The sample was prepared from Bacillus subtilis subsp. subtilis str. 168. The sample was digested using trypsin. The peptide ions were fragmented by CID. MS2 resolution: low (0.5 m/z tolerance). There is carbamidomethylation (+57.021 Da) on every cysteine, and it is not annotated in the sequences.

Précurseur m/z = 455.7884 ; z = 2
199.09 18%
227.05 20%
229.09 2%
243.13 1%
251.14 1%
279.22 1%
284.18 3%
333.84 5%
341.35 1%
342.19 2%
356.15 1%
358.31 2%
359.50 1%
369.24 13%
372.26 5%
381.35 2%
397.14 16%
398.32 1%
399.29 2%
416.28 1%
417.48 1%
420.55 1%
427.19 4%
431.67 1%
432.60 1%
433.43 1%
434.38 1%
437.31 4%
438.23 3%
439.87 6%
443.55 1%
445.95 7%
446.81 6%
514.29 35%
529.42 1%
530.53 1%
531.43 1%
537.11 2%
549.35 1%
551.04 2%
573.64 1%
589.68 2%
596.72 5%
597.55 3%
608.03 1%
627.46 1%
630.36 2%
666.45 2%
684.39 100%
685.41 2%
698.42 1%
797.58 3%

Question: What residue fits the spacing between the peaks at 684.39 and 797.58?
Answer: Delta = 113.19; match: leucine or isoleucine (L/I) (residue mass 113.08).

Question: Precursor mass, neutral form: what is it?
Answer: Using (m/z − 1.00728) × 2, the mass is 909.562 Da.

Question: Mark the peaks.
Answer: 514.29 y5; 684.39 y7 +GI; 797.58 y8 +I; 227.05 b2 +II; 284.18 b3 +G; 397.14 b4 +I; 666.45 y7-18; 199.09 a2; 369.24 a4; 398.32 b4 13C; 685.41 y7 13C

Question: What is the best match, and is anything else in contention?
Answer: IIGIPNVGK
Estimated probability: 99%

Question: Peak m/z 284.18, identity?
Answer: The annotation at m/z 284.18 is b3, which stands for the first 3 residues (IIG), charge 1+.

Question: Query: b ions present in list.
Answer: b2, b3 and b4.

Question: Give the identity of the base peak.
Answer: m/z 684.39, ion y7, the last 7 residues (GIPNVGK), charge 1+.

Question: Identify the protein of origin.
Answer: Ribosome biogenesis GTPase A (rbgA, O31743), residues 125 to 133.